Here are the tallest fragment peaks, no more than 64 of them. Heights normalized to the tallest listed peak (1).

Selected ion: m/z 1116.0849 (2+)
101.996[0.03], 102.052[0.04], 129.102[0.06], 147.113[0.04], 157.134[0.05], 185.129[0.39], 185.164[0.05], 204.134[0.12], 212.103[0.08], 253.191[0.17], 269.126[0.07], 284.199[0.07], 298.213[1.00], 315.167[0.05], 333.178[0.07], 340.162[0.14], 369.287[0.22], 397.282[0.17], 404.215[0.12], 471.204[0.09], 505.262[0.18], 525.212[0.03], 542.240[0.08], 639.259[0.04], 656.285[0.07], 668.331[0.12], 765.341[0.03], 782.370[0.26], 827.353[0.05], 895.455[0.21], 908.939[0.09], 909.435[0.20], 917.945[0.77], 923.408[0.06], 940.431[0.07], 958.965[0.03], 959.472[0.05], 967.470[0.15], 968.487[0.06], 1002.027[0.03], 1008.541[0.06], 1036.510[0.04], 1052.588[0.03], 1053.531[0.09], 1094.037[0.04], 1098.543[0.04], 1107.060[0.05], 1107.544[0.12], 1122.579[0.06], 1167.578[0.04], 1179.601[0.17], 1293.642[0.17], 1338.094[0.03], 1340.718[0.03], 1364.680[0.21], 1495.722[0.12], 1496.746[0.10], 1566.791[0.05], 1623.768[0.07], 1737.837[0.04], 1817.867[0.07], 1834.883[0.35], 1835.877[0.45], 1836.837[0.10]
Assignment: LAIVPNGAMANGNIINYTAEGK (confidence 0.99)
Modifications: none | Precursor mass error: +6.1 ppm | From protein: MscS Mechanosensitive ion channel (Celly_0147, F0RG22) | Residues: 153-174 | Protein's organism: Cellulophaga lytica | Residues whose order the peaks leave open: L1-A2, G7-A8
Fragment matches:
147.113,y1
204.134,y2
333.178,y3
404.215,y4
505.262,y5
668.331,y6
782.370,y7
895.455,y8
1008.541,y9
1122.579,y10
1179.601,y11
1293.642,y12
1364.680,y13
1495.722,y14
1623.768,y16
1737.837,y17
1834.883,y18
917.945,y18(2+)
967.470,y19(2+)
185.129,b2
298.213,b3
397.282,b4
129.102,y1-18
315.167,y3-18
765.341,y7-17
1817.867,y18-17
908.939,y18-18(2+)
909.435,y18-17(2+)
958.965,y19-17(2+)
157.134,a2
369.287,a4
212.103,internal PN
269.126,internal PNG
284.199,internal AIV
340.162,internal PNGA
471.204,internal PNGAM
542.240,internal PNGAMA
959.472,y19-17(2+) isotope
1835.877,y18 isotope

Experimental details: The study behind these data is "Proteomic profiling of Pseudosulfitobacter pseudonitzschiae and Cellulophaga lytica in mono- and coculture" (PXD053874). The study's record names Cellulophaga lytica and Pseudosulfitobacter pseudonitzschiae. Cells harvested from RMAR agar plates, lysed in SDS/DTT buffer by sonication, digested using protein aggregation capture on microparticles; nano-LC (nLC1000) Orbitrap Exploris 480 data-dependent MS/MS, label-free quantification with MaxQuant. Sample conditions: material: cells from agar colonies; medium: RMAR agar (1.2% agar). Cleavage enzyme: trypsin. The spectra come from Orbitrap Exploris 480, and fragmentation was by HCD.